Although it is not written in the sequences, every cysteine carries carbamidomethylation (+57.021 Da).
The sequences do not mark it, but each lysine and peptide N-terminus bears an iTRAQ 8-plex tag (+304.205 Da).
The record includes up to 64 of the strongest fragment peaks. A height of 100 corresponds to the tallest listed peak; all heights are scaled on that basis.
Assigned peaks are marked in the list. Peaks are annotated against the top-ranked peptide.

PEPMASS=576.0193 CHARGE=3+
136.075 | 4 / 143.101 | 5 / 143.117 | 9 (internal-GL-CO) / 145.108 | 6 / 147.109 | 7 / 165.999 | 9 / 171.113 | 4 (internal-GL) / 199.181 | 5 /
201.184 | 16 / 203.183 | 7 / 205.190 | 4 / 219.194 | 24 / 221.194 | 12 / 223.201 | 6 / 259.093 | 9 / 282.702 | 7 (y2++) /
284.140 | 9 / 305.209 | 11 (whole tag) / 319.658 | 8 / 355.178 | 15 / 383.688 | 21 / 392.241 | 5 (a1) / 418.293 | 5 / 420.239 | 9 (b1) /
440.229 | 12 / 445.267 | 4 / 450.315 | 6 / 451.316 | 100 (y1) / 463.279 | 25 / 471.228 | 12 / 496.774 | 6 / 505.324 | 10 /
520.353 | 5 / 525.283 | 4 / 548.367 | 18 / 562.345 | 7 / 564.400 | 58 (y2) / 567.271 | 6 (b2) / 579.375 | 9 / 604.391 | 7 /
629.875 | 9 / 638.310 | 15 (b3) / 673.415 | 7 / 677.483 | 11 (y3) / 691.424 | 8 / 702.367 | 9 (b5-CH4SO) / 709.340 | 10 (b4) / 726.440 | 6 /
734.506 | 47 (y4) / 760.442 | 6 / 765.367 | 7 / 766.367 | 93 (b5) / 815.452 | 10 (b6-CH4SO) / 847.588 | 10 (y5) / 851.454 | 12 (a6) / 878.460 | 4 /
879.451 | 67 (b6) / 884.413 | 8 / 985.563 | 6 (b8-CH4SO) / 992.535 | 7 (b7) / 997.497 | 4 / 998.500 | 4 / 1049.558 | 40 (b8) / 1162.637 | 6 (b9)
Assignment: DM(+15.99)AAGLLGLLK
Confidence in the match: 99%
PTMs: oxidation on M2 | Calculated monoisotopic mass: 1725.0320 Da | Matched intensity: 61% | Bonds covered: 10 of 10 | Protein: TOG domain-containing protein (PHATRDRAFT_49748, B7GBS0) | Protein positions: 1088-1098 | Taxon: Phaeodactylum tricornutum | Precursor neutral mass: 1725.036 Da

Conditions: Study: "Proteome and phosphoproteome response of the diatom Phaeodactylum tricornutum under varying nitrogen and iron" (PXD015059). Sample source (organism): Phaeodactylum tricornutum. Sample details: material: cells. The peptides result from digestion with trypsin. Mass spectrometer: LTQ Orbitrap Velos.